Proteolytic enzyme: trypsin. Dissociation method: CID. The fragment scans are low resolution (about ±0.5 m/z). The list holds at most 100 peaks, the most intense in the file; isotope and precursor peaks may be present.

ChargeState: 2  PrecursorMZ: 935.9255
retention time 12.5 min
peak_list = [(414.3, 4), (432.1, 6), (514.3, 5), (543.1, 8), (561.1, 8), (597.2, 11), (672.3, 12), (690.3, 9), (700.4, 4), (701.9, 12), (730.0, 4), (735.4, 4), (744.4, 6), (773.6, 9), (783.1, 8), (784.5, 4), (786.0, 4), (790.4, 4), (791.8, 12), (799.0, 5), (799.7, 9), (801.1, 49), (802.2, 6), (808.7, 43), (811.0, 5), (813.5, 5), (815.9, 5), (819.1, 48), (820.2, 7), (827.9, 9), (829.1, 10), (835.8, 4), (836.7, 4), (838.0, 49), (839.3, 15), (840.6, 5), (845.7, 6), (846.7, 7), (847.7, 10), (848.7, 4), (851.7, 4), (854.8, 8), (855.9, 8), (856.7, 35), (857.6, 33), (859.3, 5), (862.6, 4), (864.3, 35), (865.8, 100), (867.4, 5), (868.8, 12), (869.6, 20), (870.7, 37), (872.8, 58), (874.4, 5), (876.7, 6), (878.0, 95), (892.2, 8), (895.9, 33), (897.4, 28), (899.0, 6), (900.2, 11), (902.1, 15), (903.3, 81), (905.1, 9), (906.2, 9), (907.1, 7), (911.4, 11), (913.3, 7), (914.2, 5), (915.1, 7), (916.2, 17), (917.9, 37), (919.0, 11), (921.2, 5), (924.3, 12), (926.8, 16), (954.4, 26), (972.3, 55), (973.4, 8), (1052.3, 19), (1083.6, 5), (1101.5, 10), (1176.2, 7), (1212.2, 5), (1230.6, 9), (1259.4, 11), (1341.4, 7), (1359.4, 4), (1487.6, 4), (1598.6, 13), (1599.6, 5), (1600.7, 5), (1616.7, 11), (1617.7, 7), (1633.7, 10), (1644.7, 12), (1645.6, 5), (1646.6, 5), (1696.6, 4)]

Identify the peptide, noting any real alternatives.
1. [TMT6plex]-QRT[Phospho]LEDEEEQER, probability 0.99

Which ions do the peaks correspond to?
819.1 [y6]; 954.4 [b6-H3PO4]; 1052.3 [b6]; 916.2 [y7-H2O]; 926.8 [prec-H2O^2+]; 839.3 [b5-H3PO4]; 1598.6 [b11-H3PO4]; 672.3 [y5-H2O]; 1259.4 [y10-H3PO4]; 597.2 [b3-H3PO4]; 690.3 [y5]; 799.7 [b11-H3PO4^2+]; 543.1 [y4-H2O]; 561.1 [y4]; 1341.4 [b9-H3PO4]; 820.2 [y6 M+1]; 1176.2 [y9]; 432.1 [y3]; 514.3 [b2]; 1083.6 [b7-H3PO4]; 1599.6 [b11-H3PO4 M+1]; 735.4 [b10-H3PO4^2+]; 790.4 [b4-H2O]; 1696.6 [b11]

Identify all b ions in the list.
b2, b6 and b11.

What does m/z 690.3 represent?
At m/z 690.3: y5, corresponding to the last 5 residues (EEQER), charge 1+.

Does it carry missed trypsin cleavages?
n = 1; after R2.